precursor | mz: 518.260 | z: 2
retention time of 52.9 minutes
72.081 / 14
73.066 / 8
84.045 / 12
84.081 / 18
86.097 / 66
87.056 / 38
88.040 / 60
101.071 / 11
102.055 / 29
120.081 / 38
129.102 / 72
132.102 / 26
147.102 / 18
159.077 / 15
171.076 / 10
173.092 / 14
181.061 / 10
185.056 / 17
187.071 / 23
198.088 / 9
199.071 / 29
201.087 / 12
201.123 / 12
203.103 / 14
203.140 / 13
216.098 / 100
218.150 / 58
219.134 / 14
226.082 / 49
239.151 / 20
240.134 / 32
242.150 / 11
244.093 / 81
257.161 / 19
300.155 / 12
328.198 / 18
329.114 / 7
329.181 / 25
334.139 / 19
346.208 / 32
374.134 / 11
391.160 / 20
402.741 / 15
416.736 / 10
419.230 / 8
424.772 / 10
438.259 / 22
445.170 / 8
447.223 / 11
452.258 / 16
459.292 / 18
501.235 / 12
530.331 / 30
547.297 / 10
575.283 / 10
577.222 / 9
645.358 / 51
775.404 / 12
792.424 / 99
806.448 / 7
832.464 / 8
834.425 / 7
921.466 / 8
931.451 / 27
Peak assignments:
218.150,y2 +KA
346.208,y3 +Q
459.292,y4 +I
530.331,y5 +A
645.358,y6 +D
792.424,y7 +F
921.466,y8 +E
244.093,b2 +NE
391.160,b3 +F
577.222,b5 +DA
201.123,y2-NH3
328.198,y3-H2O
329.181,y3-NH3
775.404,y7-NH3
226.082,b2-H2O
374.134,b3-NH3
87.056,a1
216.098,a2
159.077,DA-CO internal
187.071,DA internal
242.150,IQ internal
257.161,QK internal
300.155,DAI internal
334.139,FDA internal
447.223,FDAI internal
84.045,immonium E-H2O
84.081,immonium K-NH3
86.097,immonium L/I
88.040,immonium D
101.071,immonium Q
102.055,immonium E
120.081,immonium F
What it could be: {"NEFDAIQKA": 0.99}
Molecular formula: C45H70N12O16; Calculated monoisotopic mass: 1034.5033 Da; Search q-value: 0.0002; Species: Homo sapiens; Stretches of unproven order: K8-A9

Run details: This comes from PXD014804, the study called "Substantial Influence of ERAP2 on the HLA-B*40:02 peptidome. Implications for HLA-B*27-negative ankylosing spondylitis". The sample material stems from Homo sapiens. The sample: strain: HMy2.C1R transfected with HLA-B*40:02; material: B lymphoblastoid cells; extract: HLA class I-bound peptides (W6/32 immunoaffinity, acid elution). Keep in mind that nobody digested this sample with a protease before measuring it. Acquired on Q Exactive with HCD.